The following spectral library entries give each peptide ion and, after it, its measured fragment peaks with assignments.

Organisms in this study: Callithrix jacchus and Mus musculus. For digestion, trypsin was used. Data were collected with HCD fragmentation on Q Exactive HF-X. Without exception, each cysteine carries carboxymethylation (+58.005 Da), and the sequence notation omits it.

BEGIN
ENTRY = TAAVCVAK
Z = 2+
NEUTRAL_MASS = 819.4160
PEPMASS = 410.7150
(60.045 4)
(60.056 3)
(70.066 11)
(72.081 23) V immonium
(74.060 45) a_1
(80.948 5)
(84.045 16)
(84.081 18) K-17 immonium
(86.097 33)
(88.040 13)
(101.071 29)
(102.055 4)
(104.039 3)
(104.053 3)
(110.072 12)
(113.071 4)
(115.087 5)
(120.081 7)
(122.081 16)
(127.087 4)
(129.102 20) y_1-18
(130.087 6) y_1-17
(134.027 3)
(136.076 11)
(141.066 8)
(143.118 4)
(144.063 9)
(145.084 6)
(145.097 100) a_2
(147.113 25) y_1
(151.085 5)
(155.082 3) b_2-18
(158.092 7)
(159.076 42)
(166.045 5)
(171.113 6)
(173.092 45) b_2
(173.128 4)
(175.119 29)
(182.081 8)
(183.113 7)
(187.071 14)
(200.140 7) y_2-18
(204.099 3)
(210.124 5)
(216.151 9)
(217.901 3)
(218.150 15) y_2
(234.145 13)
(240.133 3)
(244.130 8) b_3
(304.197 7)
(311.171 4)
(317.218 7) y_3
(332.128 15) AVC internal
(348.968 3)
(375.185 4)
(392.206 9)
(393.194 4)
(478.229 7) y_4
(505.297 8)
(577.302 5) y_5
(648.340 14) y_6
(649.333 4)
END
How sure: high, 99%

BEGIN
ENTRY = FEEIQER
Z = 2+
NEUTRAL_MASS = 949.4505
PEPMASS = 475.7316
(70.066 40)
(72.081 39)
(74.061 8)
(84.045 14) E-18 immonium
(84.081 21)
(86.097 100) L/I immonium
(87.056 4)
(88.040 5)
(101.072 16) Q immonium
(102.055 11) E immonium
(104.053 17)
(110.071 20)
(112.087 5) R-17 immonium
(115.087 7)
(120.081 69) F immonium
(127.087 7)
(129.066 8)
(129.103 28)
(130.087 8)
(131.082 10)
(136.076 22)
(143.082 4)
(147.113 18)
(149.074 5)
(155.081 6)
(157.134 6)
(158.093 6) y_1-17
(159.077 9)
(159.113 24)
(173.129 16)
(175.119 43) y_1
(183.113 7)
(185.165 11)
(187.108 16)
(187.144 21)
(201.124 23)
(212.104 4)
(213.159 6)
(214.598 5)
(215.139 4)
(216.098 4)
(228.135 6)
(229.119 5)
(248.161 7)
(249.123 17) a_2
(258.145 5)
(277.118 10) b_2
(301.130 4)
(303.177 4)
(304.196 4)
(308.128 4)
(333.187 10)
(347.204 4)
(448.251 7)
(458.216 5)
(505.215 4)
(545.301 5) y_4
(577.293 5)
(606.284 5)
(618.299 4)
(674.347 12) y_5
(692.351 4)
(724.363 7)
(764.347 4)
END
How sure: fairly high, 90%

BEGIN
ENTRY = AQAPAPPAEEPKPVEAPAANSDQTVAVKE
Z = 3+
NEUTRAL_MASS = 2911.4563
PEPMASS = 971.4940
(200.103 100) b_2
(214.410 3)
(226.119 3)
(226.155 4) PK internal
(228.171 3) VK internal
(240.134 18) APA internal
(254.113 6) b_3-17
(259.129 3) y_2-17
(266.149 7) PAP internal
(271.140 49) b_3
(276.155 22) y_2
(280.129 3)
(297.155 8) QAP internal
(304.199 10)
(325.149 3)
(326.170 4) PVE internal
(351.166 11) b_4-17
(368.193 7) b_4
(375.225 6) y_3
(395.191 7) PPAE internal
(397.207 3) PVEA internal
(411.234 5) a_5
(439.231 13) b_5
(446.260 11) y_4
(524.232 15) PPAEE internal
(545.328 4) y_5
(563.277 4)
(573.293 4)
(622.347 5)
(646.378 3) y_6
(665.330 4) y_13^2
(692.323 8)
(692.857 3)
(693.341 4)
(749.379 10)
(763.359 3)
(774.431 8) y_7
(825.408 4)
(826.076 4)
(833.410 3) b_9
(889.457 3) y_8
(917.465 3)
(976.499 8) y_9
(977.487 3)
(1074.530 6)
(1090.527 7) y_10
(1145.584 12)
(1161.575 8) y_11
(1162.551 4)
(1189.086 4) y_23^2
(1232.604 3) y_12
(1237.628 19) y_24^2
(1313.669 8)
(1321.676 9) y_26^2
(1329.663 24) y_13
(1331.645 6)
(1357.184 3) y_27^2
(1357.683 6) y_27^2 13C
(1384.686 4)
(1400.696 6) y_14
(1401.677 5)
(1725.870 9) y_17
(1726.838 5)
(1950.968 5)
END
How sure: high, 99%

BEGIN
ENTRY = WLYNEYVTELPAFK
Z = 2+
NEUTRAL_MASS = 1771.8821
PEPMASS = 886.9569
(129.102 14) y_1-18
(130.065 16)
(132.081 6)
(136.075 32) Y immonium
(147.112 9) y_1
(159.076 5)
(159.091 31) W immonium
(169.097 10) PA internal
(170.060 8)
(175.119 22)
(187.071 19)
(187.087 6)
(197.128 6)
(200.143 18)
(215.138 9) EL-28 internal
(227.154 8)
(243.133 12) EL internal
(244.092 9) NE internal
(245.074 5)
(255.149 41)
(259.091 6)
(272.175 92) a_2
(278.113 16) YN internal
(283.145 8)
(294.181 20) y_2
(300.170 43) b_2
(304.208 10)
(312.154 5)
(316.114 19)
(316.166 9) PAF internal
(354.165 5)
(372.176 7)
(407.154 20) YNE internal
(418.207 10)
(462.270 100) y_4
(463.281 18)
(525.196 5)
(532.253 7)
(560.249 6) b_4-17
(575.355 20) y_5
(581.268 8)
(661.295 6)
(689.289 10) b_5-17
(704.400 8) y_6
(744.331 6)
(745.335 7)
(805.445 30) y_7
(858.371 14)
(859.375 23)
(904.514 20) y_8
(971.455 8)
(972.461 18)
(1067.575 20) y_9
(1085.542 9)
(1086.552 13)
(1196.621 9) y_10
(1214.583 9)
(1215.588 16)
(1310.663 12) y_11
(1343.634 8)
(1344.625 14)
(1457.689 5)
(1473.728 13) y_12
(1474.724 14) y_12 13C
END
How sure: fairly high, 90%

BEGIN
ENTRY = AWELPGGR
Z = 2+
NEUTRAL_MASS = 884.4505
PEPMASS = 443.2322
(69.070 3)
(70.065 27) P immonium
(72.081 30)
(74.060 5)
(84.045 6) E-18 immonium
(84.081 18)
(86.097 100) L/I immonium
(87.056 3)
(88.040 6)
(99.055 12)
(101.071 6)
(102.055 5) E immonium
(104.053 4)
(110.071 8)
(112.087 3) R-17 immonium
(120.081 17)
(129.102 18)
(130.065 6)
(130.086 6)
(131.118 2)
(132.080 9)
(134.027 2)
(136.075 9)
(143.118 2)
(147.112 11)
(157.133 5)
(159.092 4) W immonium
(170.060 2)
(171.113 2)
(173.128 17)
(175.119 10) y_1
(183.149 3)
(185.056 3)
(185.129 2)
(185.165 4)
(187.086 18)
(187.144 20)
(199.180 18)
(201.123 12)
(213.037 3)
(215.138 5)
(218.150 2)
(227.175 9)
(230.128 16) a_2
(232.139 3) y_2
(235.076 2)
(242.150 3)
(244.166 3)
(258.123 21) b_2
(288.202 10)
(304.203 3)
(363.188 2)
(369.187 4) y_4-17
(386.213 24) y_4
(387.167 4) b_3
(415.242 5)
(432.219 4)
(499.298 9) y_5
(502.253 2)
(545.301 3)
(573.323 6)
(613.366 3)
(628.339 12) y_6
(658.388 6)
END
How sure: high, 99%